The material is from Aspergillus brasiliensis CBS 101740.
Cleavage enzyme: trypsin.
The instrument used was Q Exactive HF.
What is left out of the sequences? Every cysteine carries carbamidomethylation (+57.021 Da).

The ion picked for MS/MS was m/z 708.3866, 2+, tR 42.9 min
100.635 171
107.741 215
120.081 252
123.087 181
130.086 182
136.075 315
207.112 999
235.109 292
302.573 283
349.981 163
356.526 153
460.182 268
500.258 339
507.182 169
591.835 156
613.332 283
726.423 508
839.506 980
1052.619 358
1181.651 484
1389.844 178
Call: SFEGGVIIITHSR
ID confidence: 0.99
Could also be: none found
Modified residues: none; Molecular formula: C63H102N18O19; Monoisotopic mass: 1414.7569 Da; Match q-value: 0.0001; From protein: ABC transporter domain-containing protein (ASPBRDRAFT_29354, A0A1L9UKX1); Precursor neutral mass: 1414.759 Da
Assignments: immonium F = 120.081 | a2 = 207.112 | b2 = 235.109 | b5-H2O = 460.182 | y4 = 500.258 | y5 = 613.332 | y6 = 726.423 | y7 = 839.506 | y10 = 1052.619 | y11 = 1181.651